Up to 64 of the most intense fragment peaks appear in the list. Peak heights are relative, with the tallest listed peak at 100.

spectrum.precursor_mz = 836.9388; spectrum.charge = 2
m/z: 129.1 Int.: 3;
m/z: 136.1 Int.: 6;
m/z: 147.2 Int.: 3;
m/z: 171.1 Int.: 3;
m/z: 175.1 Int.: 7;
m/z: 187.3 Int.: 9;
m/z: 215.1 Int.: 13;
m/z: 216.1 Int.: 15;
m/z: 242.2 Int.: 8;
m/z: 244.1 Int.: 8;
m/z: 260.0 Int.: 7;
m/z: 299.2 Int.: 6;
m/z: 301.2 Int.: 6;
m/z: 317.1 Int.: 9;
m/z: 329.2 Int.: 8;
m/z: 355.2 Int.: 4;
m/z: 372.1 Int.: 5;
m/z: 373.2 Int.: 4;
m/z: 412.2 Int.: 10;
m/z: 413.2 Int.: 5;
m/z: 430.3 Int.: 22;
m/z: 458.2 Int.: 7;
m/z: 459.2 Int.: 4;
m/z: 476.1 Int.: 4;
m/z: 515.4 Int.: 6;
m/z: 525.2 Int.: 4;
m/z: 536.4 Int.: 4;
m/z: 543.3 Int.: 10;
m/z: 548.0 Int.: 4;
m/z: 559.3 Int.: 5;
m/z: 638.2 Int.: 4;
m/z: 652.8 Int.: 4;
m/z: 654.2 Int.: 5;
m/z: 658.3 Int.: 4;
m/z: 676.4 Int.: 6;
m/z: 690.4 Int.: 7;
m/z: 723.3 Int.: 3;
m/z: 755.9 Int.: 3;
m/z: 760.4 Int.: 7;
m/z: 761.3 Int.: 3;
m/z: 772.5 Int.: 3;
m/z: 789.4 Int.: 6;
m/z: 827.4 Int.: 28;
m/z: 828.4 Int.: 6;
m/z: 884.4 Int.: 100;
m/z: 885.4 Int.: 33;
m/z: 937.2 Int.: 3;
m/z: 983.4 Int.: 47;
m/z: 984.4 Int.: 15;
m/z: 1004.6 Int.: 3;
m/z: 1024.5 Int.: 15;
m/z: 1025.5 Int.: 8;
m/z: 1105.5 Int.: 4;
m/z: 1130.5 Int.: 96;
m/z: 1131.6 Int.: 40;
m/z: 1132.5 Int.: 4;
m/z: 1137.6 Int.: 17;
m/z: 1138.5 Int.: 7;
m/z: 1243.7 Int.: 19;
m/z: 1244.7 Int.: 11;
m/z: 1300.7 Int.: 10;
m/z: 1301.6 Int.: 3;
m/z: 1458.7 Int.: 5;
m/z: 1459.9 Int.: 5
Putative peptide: LTSQIFVGPTYYQR
Confidence: 0.99
Molecular formula: C78H117N19O22
Explained intensity: 68%
Backbone bonds with an ion: 7 of 13
Protein: DNA-directed RNA polymerase subunit beta (polr2b, A0A8M1N6S0)
Residues: 1037-1050
Species: Danio rerio
Annotation: immonium Y 136.1 | y(1) 175.1 | a(2) 187.3 | b(2) 215.1 | b(4)-18 412.2 | b(4) 430.3 | a(5) 515.4 | b(5)-18 525.2 | b(5) 543.3 | b(6) 690.4 | b(7)-17 772.5 | b(7) 789.4 | y(6) 827.4 | y(7) 884.4 | y(7) 13C 885.4 | y(8) 983.4 | y(8) 13C 984.4 | y(9) 1130.5 | y(9) 13C 1131.6 | y(10) 1243.7 | y(10) 13C 1244.7 | y(12) 1458.7 | y(12) 13C 1459.9

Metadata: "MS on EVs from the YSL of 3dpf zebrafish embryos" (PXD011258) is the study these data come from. Biological source: Danio rerio. Experimental condition: material: extracellular vesicles. Proteolysis: trypsin. For these measurements the instrument was LTQ Orbitrap and fragmentation was done by HCD. Fragment m/z values are accurate only to about 0.5.